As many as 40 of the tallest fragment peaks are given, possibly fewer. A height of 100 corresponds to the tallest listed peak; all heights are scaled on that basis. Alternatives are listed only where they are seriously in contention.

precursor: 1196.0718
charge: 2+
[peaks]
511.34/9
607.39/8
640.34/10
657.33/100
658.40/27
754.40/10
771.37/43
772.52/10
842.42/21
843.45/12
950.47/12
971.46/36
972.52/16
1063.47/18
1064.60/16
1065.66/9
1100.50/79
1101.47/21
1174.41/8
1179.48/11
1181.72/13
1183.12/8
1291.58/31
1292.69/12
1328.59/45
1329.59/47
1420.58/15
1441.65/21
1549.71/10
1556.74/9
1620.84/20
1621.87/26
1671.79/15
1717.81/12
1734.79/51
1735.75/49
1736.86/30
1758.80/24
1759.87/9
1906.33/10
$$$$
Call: IMQIFSDDIEVEEANPGENLK [confident, 99%]
Chemical formula: C103H163N25O38S | Calculated mass: 2390.1312 Da | Explained intensity: 79% | Cleavages seen: 10 of 20 | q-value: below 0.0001
Peak identities: y6 = 657.33; y7 +N = 771.37; y8 +A = 842.42; y9 +E = 971.46; y10 +E = 1100.50; y12 +EV = 1328.59; y13 +I = 1441.65; y14 +D = 1556.74; y15 +D = 1671.79; y16 +S = 1758.80; b8 = 950.47; b9 +I = 1063.47; b11 +EV = 1291.58; b12 +E = 1420.58; b13 +E = 1549.71; b14 +A = 1620.84; b15 +N = 1734.79; y6-NH3 = 640.34; y7-NH3 = 754.40; b15-NH3 = 1717.81; y6+i = 658.40; y7+i = 772.52; y8+i = 843.45; y9+i = 972.52; y10+i = 1101.47; b11+i = 1292.69; b15+i = 1735.75; y16+i = 1759.87

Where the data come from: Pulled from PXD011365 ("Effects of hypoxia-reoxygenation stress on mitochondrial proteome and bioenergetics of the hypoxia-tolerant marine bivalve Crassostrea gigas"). In terms of species, the sample is from Magallana gigas. Recorded for this sample: material: gill mitochondria; extract: phosphoprotein-enriched mitochondrial proteins. The proteins underwent trypsin digestion. Fragment masses are of low resolution, good to about 0.5 m/z.